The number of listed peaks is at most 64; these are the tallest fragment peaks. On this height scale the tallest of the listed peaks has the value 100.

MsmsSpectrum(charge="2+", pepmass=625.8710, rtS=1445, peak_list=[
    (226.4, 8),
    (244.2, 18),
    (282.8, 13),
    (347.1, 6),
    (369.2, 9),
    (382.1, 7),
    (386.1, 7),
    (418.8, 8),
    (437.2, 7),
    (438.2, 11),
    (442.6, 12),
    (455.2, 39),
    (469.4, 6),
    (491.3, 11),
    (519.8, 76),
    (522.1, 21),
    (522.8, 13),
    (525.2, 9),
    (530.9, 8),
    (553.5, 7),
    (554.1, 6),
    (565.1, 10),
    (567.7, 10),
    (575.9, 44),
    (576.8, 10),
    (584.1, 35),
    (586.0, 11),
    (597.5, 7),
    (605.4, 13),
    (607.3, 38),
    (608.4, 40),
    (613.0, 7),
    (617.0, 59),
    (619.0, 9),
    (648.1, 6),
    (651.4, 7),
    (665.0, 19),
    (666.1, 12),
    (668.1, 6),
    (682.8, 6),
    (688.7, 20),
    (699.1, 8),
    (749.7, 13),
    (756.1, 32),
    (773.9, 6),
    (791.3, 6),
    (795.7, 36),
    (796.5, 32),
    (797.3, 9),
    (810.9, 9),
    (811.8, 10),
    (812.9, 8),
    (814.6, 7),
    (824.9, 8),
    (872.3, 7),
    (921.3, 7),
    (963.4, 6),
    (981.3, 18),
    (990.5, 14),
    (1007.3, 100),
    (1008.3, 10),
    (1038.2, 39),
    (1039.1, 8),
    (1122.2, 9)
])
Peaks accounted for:
ion	m/z
y4	455.2
y5	586.0
y6	699.1
y7	756.1
y8++	442.6
y9	981.3
y9++	491.3
y10	1038.2
y10++	519.8
y11++	575.9
b7	665.0
b10	1007.3
y4-H2O	437.2
y9-H2O	963.4
b7-NH3	648.1
y4-NH3 or b9-H2O++	438.2
prec-H2O++	617.0
b10 13C	1008.3
y10 13C	1039.1
Best hit: VLGPKGLMPNPK [99%]
Modified residues: none; Calculated mass: 1249.7217 Da; Mass error: +4.6 ppm; Bond coverage: 9 of 11; Protein match: Large ribosomal subunit protein uL1 (rplA, A0A2T5IJB3); Position in protein: 130-141; Observed mass: 1249.727 Da

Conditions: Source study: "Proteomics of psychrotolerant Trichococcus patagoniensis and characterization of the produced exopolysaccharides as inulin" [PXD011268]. Species: Trichococcus patagoniensis. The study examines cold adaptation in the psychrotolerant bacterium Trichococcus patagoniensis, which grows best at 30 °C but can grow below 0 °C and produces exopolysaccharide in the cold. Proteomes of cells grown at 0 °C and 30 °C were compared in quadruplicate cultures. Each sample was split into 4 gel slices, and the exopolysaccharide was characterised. Sample details: strain: DSM 18806T; material: cells; treatment: growth at 0 °C; extract: French press lysate, in-gel tryptic digest; fraction: gel slice d. Protein digestion was performed with trypsin. Spectra were acquired by CID fragmentation; the instrument was LTQ Orbitrap. Expect fragment mass errors of up to 0.5 m/z.